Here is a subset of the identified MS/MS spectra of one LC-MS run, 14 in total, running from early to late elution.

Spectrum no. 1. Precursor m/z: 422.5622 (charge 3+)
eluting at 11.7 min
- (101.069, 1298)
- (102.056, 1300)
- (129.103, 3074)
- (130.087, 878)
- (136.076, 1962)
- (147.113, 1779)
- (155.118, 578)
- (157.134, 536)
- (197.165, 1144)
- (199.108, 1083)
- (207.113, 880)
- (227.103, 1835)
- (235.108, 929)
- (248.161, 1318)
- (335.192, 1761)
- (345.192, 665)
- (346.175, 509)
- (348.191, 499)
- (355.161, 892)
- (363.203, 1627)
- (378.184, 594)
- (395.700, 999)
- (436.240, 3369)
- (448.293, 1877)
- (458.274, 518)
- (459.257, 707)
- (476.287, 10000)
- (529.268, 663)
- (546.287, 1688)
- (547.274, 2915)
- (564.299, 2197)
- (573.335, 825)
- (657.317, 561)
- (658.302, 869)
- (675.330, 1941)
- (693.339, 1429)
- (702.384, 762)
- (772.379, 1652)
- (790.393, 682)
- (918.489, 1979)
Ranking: {"KYALPEQTSTK": 0.99}
Precursor mass error: -1.2 ppm | Matched intensity: 89%
Fragment ions: 147.113: y1, 248.161: y2, 335.192: y3, 436.240: y4, 564.299: y5, 693.339: y6, 790.393: y7, 395.700: y7 2+, 363.203: b3, 476.287: b4, 573.335: b5, 702.384: b6, 129.103: y1-H2O, 130.087: y1-NH3, 546.287: y5-H2O, 547.274: y5-NH3, 675.330: y6-H2O, 772.379: y7-H2O, 345.192: b3-H2O, 346.175: b3-NH3, 458.274: b4-H2O, 459.257: b4-NH3, 448.293: a4, 199.108: internal PE-CO, 207.113: internal YA-CO, 227.103: internal PE, 235.108: internal YA, 348.191: internal YAL, 355.161: internal PEQ, 101.069: Q immonium, 102.056: E immonium, 136.076: Y immonium

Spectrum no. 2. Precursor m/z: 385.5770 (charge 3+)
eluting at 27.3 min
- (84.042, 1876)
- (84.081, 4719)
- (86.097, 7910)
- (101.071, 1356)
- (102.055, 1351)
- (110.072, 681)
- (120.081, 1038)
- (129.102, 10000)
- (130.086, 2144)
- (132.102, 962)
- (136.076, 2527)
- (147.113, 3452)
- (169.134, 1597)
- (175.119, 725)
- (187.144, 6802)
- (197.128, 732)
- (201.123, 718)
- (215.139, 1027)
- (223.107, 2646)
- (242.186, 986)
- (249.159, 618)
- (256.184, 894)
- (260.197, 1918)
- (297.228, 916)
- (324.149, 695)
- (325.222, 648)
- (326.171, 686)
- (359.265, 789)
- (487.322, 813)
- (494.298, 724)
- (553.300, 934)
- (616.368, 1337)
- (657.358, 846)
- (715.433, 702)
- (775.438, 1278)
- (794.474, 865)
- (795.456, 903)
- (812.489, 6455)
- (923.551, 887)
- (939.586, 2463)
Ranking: {"TLKPVEQVLK": 0.99}
Precursor mass error: +1.8 ppm | Matched intensity: 73%
Fragment ions: 147.113: y1, 260.197: y2, 359.265: y3, 487.322: y4, 616.368: y5, 715.433: y6, 812.489: y7, 215.139: b2, 129.102: y1-H2O, 130.086: y1-NH3, 242.186: y2-H2O, 794.474: y7-H2O, 795.456: y7-NH3, 923.551: y8-NH3, 197.128: b2-H2O, 325.222: b3-H2O, 187.144: a2, 326.171: internal PVE, 553.300: internal PVEQV, 84.081: K-NH3 immonium, 86.097: L/I immonium, 101.071: Q immonium, 102.055: E immonium

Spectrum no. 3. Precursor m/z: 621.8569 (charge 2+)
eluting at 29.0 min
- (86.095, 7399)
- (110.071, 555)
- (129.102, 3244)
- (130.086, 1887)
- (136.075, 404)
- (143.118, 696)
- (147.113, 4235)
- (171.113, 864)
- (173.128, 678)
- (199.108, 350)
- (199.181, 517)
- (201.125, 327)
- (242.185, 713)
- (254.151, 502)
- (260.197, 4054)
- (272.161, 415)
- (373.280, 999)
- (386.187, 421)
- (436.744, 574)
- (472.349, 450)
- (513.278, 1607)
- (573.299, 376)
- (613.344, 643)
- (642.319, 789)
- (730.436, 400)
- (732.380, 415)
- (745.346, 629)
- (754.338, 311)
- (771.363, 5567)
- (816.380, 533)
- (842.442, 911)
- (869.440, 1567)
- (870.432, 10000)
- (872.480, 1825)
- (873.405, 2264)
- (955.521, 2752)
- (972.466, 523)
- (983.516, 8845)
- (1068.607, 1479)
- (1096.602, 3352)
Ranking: {"RLQDEEVILK": 0.99}
Precursor mass error: +1.0 ppm | Matched intensity: 81%
Fragment ions: 147.113: y1, 260.197: y2, 373.280: y3, 472.349: y4, 730.436: y6, 513.278: b4, 642.319: b5, 771.363: b6, 386.187: b6 2+, 870.432: b7, 983.516: b8, 1096.602: b9, 129.102: y1-H2O, 130.086: y1-NH3, 242.185: y2-H2O, 754.338: b6-NH3, 842.442: a7, 955.521: a8, 1068.607: a9, 613.344: parent-NH3 2+, 86.095: L/I immonium

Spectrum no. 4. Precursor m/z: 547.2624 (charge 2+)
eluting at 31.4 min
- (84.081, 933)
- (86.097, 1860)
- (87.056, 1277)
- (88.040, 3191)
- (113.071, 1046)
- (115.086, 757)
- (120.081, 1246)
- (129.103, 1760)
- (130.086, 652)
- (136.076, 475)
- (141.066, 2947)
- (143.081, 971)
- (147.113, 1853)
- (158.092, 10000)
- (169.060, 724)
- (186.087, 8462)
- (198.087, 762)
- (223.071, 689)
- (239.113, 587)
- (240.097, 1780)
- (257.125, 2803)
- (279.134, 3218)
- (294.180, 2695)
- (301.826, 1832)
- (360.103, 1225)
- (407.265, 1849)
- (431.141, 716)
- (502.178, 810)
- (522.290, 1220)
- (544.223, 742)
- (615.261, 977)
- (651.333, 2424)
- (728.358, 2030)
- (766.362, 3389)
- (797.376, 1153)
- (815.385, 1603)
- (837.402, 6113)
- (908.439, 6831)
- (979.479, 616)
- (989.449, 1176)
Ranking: {"REDIVDSPY": 0.90}
Precursor mass error: +1.4 ppm | Matched intensity: 16%
Fragment ions: 279.134: y2, 728.358: b6, 815.385: b7, 797.376: b7-H2O, 86.097: L/I immonium, 88.040: D immonium, 136.076: Y immonium

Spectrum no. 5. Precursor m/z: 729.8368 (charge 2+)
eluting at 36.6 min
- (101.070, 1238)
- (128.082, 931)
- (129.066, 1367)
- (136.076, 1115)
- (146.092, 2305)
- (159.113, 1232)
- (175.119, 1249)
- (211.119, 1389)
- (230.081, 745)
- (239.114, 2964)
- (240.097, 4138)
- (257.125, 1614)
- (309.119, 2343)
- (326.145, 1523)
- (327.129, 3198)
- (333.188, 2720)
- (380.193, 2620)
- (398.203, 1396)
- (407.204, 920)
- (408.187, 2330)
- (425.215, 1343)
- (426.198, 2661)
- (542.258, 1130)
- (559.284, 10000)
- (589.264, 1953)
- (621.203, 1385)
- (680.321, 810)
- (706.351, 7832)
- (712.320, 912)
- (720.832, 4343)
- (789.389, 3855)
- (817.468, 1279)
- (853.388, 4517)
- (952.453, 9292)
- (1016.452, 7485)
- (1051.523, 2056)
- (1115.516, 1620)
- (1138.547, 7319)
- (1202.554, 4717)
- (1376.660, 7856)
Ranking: {"QQSVYM[Oxidation]FPEGTR": 0.99}
Precursor mass error: -1.3 ppm | Matched intensity: 75%
Fragment ions: 175.119: y1, 333.188: y3, 559.284: y5, 706.351: y6, 853.388: y7, 1016.452: y8, 1115.516: y9, 1202.554: y10, 257.125: b2, 542.258: y5-NH3, 789.389: y7-CH4SO, 952.453: y8-CH4SO, 1051.523: y9-CH4SO, 1138.547: y10-CH4SO, 239.114: b2-H2O, 240.097: b2-NH3, 326.145: b3-H2O, 327.129: b3-NH3, 425.215: b4-H2O, 426.198: b4-NH3, 589.264: b5-NH3, 101.070: a1, 720.832: parent-H2O 2+, 136.076: Y immonium

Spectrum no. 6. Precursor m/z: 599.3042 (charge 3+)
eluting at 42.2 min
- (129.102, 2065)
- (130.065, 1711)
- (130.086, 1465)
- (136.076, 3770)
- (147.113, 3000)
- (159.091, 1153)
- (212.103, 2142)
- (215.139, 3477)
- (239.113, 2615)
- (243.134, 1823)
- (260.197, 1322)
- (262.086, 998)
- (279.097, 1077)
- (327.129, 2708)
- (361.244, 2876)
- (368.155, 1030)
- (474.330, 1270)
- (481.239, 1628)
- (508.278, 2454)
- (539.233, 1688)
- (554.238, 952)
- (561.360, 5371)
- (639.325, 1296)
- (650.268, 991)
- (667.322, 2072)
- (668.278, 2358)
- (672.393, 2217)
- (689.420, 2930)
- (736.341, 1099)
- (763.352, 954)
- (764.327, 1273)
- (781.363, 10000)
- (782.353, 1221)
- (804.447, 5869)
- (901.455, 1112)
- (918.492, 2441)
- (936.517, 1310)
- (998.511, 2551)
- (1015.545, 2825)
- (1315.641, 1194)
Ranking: {"IETHWNPNDQSLTIK": 0.99}
Precursor mass error: +0.4 ppm | Matched intensity: 83%
Fragment ions: 147.113: y1, 260.197: y2, 361.244: y3, 474.330: y4, 561.360: y5, 689.420: y6, 804.447: y7, 918.492: y8, 1015.545: y9, 508.278: y9 2+, 243.134: b2, 481.239: b4, 667.322: b5, 781.363: b6, 554.238: b9 2+, 129.102: y1-H2O, 130.086: y1-NH3, 672.393: y6-NH3, 901.455: y8-NH3, 998.511: y9-NH3, 763.352: b6-H2O, 764.327: b6-NH3, 215.139: a2, 639.325: a5, 212.103: internal NP, 239.113: internal TH, 327.129: internal PND, 368.155: internal ETH, 539.233: internal THWN, 159.091: W immonium

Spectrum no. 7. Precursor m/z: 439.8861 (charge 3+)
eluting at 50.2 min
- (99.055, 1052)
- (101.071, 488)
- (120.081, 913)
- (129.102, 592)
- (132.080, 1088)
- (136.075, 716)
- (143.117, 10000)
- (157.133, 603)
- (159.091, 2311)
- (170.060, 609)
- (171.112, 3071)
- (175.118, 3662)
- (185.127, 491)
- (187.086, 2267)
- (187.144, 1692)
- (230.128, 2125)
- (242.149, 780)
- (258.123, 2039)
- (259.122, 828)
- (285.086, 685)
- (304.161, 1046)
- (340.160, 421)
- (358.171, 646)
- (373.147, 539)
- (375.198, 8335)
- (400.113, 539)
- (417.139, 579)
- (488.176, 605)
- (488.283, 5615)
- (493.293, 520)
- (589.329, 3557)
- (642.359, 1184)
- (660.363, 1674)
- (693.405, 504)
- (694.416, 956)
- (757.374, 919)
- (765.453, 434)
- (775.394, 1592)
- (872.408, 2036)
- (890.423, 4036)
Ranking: {"GIAWDDATIAER": 0.99}
Precursor mass error: +0.3 ppm | Matched intensity: 80%
Fragment ions: 175.118: y1, 304.161: y2, 375.198: y3, 488.283: y4, 589.329: y5, 660.363: y6, 775.394: y7, 890.423: y8, 171.112: b2, 242.149: b3, 358.171: y3-NH3, 642.359: y6-H2O, 757.374: y7-H2O, 872.408: y8-H2O, 143.117: a2, 157.133: internal IA-CO, 185.127: internal IA, 230.128: internal AW-CO, 258.123: internal AW, 373.147: internal AWD, 417.139: internal WDD, 488.176: internal AWDD, 159.091: W immonium

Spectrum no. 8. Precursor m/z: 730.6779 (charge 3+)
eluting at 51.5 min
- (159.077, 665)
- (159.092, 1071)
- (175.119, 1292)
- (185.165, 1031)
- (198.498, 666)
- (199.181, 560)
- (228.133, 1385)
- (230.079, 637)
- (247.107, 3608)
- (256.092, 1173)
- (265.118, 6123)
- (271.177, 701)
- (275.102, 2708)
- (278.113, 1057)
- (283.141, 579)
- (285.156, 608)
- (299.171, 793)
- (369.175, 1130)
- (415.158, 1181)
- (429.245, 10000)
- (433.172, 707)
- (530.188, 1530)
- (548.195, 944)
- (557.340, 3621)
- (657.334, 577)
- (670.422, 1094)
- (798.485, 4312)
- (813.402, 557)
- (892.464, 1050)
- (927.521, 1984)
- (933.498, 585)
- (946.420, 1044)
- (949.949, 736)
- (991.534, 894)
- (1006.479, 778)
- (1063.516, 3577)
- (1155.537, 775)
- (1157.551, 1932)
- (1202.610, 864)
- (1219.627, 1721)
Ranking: {"EYGTDFFQM[Oxidation]QEGAIKPGQK": 0.90}
Precursor mass error: +0.9 ppm | Matched intensity: 52%
Fragment ions: 429.245: y4, 557.340: y5, 670.422: y6, 798.485: y8, 927.521: y9, 1202.610: y11, 657.334: y12-NH3 2+, 275.102: b2-H2O, 433.172: b4-H2O, 548.195: b5-H2O, 265.118: a2, 159.077: internal GT, 283.141: internal PGQ

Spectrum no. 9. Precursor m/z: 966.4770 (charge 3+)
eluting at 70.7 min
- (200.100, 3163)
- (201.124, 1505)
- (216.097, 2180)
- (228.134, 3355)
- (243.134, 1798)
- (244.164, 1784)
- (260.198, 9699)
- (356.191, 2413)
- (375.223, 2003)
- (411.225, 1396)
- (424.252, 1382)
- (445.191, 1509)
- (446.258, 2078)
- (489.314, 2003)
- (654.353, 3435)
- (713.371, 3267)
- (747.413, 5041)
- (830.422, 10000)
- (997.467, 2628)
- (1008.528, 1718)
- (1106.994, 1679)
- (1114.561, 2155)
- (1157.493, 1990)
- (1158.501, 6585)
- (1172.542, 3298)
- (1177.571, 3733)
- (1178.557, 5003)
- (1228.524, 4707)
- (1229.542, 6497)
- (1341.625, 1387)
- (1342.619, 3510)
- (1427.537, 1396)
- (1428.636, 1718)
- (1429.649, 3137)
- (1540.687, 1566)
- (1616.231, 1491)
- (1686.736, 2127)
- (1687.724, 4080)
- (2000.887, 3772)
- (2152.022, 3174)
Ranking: {"VGAQSLLEVSEVEQSLAC[Carbamidomethyl]NDNHAADLK": 0.90}
Precursor mass error: +7.6 ppm | Matched intensity: 32%
Fragment ions: 260.198: y2, 375.223: y3, 446.258: y4, 654.353: y6, 997.467: y9, 1157.493: y10, 1228.524: y11, 1341.625: y12, 1428.636: y13, 2000.887: y18, 228.134: b3, 356.191: b4, 445.191: internal EVSE

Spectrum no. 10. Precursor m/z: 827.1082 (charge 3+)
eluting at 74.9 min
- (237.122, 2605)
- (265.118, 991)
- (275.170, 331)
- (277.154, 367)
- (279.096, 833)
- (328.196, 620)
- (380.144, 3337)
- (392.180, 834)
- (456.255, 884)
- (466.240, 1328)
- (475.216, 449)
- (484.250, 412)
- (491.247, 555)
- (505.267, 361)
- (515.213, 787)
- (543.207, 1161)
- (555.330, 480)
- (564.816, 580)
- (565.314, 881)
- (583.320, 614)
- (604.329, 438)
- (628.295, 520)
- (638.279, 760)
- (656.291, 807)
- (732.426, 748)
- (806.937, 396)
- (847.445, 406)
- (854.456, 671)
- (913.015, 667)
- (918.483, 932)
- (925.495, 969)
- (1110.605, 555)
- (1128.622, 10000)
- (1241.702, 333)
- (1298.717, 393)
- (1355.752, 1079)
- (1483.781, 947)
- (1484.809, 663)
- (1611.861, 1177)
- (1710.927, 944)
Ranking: {"TYDYIIVGAGAGGIPIADKLSEAGK": 0.99}
Precursor mass error: +0.9 ppm | Matched intensity: 76%
Fragment ions: 275.170: y3, 491.247: y5, 604.329: y6, 732.426: y7, 847.445: y8, 918.483: y9, 1128.622: y11, 564.816: y11 2+, 1241.702: y12, 1298.717: y13, 1355.752: y14, 1611.861: y18, 1710.927: y19, 265.118: b2, 380.144: b3, 543.207: b4, 656.291: b5, 1110.605: y11-H2O, 638.279: b5-H2O, 237.122: a2, 515.213: a4, 628.295: a5, 277.154: internal YI, 279.096: internal YD, 392.180: internal DYI, 505.267: internal DYII

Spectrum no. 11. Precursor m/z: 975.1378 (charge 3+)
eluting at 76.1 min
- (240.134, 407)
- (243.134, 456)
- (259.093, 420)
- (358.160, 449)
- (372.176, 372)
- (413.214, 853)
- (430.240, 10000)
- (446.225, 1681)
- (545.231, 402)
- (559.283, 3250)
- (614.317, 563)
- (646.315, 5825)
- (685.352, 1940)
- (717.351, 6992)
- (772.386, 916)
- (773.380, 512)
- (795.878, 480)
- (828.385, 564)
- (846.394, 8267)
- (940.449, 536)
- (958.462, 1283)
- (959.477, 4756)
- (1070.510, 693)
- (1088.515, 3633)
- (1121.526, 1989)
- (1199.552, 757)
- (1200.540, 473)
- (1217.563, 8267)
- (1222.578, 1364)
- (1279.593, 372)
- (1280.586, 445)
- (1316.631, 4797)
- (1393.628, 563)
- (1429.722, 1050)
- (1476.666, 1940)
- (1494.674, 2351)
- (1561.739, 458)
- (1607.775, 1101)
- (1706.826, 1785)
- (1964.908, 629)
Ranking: {"KTTDPAASWYTGNTLVEELEASEPSAR": 0.99}
Precursor mass error: +1.1 ppm | Matched intensity: 98%
Fragment ions: 430.240: y4, 559.283: y5, 646.315: y6, 717.351: y7, 846.394: y8, 959.477: y9, 1088.515: y10, 1217.563: y11, 1316.631: y12, 1429.722: y13, 446.225: b4, 614.317: b6, 685.352: b7, 772.386: b8, 958.462: b9, 1121.526: b10, 1222.578: b11, 1279.593: b12, 1393.628: b13, 1494.674: b14, 1607.775: b15, 1706.826: b16, 1964.908: b18, 413.214: y4-NH3, 828.385: y8-H2O, 1070.510: y10-H2O, 1199.552: y11-H2O, 1200.540: y11-NH3, 940.449: b9-H2O, 1476.666: b14-H2O, 795.878: b15-NH3 2+, 240.134: internal PAA, 243.134: internal EL, 259.093: internal EE, 358.160: internal VEE, 372.176: internal EEL, 1280.586: b12 13C

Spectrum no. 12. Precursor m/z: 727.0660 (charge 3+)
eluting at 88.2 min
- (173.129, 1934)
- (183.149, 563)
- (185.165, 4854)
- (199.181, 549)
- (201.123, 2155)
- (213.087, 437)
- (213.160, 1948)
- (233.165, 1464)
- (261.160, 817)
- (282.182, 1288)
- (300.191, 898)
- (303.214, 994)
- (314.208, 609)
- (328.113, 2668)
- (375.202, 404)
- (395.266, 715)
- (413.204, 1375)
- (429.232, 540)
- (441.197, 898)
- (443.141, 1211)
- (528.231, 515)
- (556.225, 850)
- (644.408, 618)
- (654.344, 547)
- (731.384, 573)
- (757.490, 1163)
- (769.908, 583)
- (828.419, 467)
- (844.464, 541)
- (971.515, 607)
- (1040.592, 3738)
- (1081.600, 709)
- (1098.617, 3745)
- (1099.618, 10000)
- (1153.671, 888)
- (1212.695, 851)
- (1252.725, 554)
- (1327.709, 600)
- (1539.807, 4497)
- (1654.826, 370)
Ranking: {"VISLLDPDDIPEDLLIDRK": 0.90}
Precursor mass error: -1.0 ppm | Matched intensity: 40%
Fragment ions: 303.214: y2, 644.408: y5, 757.490: y6, 1098.617: y9, 769.908: y13 2+, 213.160: b2, 300.191: b3, 1081.600: y9-NH3, 282.182: b3-H2O, 395.266: b4-H2O, 185.165: a2, 314.208: internal ISL, 328.113: internal DPD, 429.232: internal SLLD, 441.197: internal LDPD, 443.141: internal DPDD
Probable co-eluting peptide: FLNPITDGAVLPVLHLNGYK, charge 3, m/z 727.74; its peaks: 261.160: b2, 375.202: b3, 731.384: y6, 844.464: y7, 1040.592: y9, 1153.671: y10

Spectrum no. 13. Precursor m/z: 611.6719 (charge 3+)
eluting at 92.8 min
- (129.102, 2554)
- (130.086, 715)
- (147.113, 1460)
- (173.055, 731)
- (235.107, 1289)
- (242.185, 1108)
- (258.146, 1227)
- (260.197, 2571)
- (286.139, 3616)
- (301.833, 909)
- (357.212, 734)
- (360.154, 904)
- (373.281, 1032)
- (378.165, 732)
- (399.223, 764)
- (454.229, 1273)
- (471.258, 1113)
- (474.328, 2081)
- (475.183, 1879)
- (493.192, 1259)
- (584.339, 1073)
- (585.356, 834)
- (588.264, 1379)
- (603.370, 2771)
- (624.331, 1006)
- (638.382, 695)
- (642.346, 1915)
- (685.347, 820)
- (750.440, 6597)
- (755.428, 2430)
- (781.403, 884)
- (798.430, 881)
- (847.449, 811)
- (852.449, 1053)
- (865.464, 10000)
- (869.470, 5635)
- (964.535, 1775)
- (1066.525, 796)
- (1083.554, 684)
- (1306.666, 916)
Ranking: {"DGLLKDLNVDFETILK": 0.99}
Precursor mass error: +0.4 ppm | Matched intensity: 81%
Fragment ions: 147.113: y1, 260.197: y2, 373.281: y3, 474.328: y4, 603.370: y5, 750.440: y6, 865.464: y7, 964.535: y8, 173.055: b2, 286.139: b3, 399.223: b4, 642.346: b6, 755.428: b7, 869.470: b8, 129.102: y1-H2O, 130.086: y1-NH3, 242.185: y2-H2O, 585.356: y5-H2O, 847.449: y7-H2O, 624.331: b6-H2O, 852.449: b8-NH3, 258.146: a3, 357.212: internal LKD, 360.154: internal FET-H2O, 378.165: internal FET, 471.258: internal KDLN, 493.192: internal DFET

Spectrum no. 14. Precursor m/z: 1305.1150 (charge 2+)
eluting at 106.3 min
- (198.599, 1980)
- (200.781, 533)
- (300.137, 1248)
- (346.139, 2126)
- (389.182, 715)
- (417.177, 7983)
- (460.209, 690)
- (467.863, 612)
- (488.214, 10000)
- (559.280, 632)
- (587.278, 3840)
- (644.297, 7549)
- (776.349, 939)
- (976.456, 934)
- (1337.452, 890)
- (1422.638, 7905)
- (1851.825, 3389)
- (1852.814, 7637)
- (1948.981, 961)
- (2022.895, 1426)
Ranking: {"[Gln->pyro-Glu]-QYAAAVGLPAMMPYWSLGFHQC[Carbamidomethyl]K": 0.90}
Precursor mass error: +3.4 ppm | Matched intensity: 85%
Fragment ions: 776.349: y6, 976.456: y8, 1422.638: y11, 1852.814: y15, 2022.895: y17, 346.139: b3, 417.177: b4, 488.214: b5, 587.278: b6, 644.297: b7, 389.182: a4, 559.280: a6, 300.137: internal PAM

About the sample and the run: Sample species: Sordaria macrospora. Proteogenomics study refining the genome annotation of the model fungus Sordaria macrospora by combining database searches, six-frame translation and de novo peptide sequencing. Wild-type mycelium was grown in different media (BMM, CM, SWG) and for different times (2 to 7 days) to cover developmental and physiological states, including detection of A-to-I RNA editing events. The protease used was trypsin.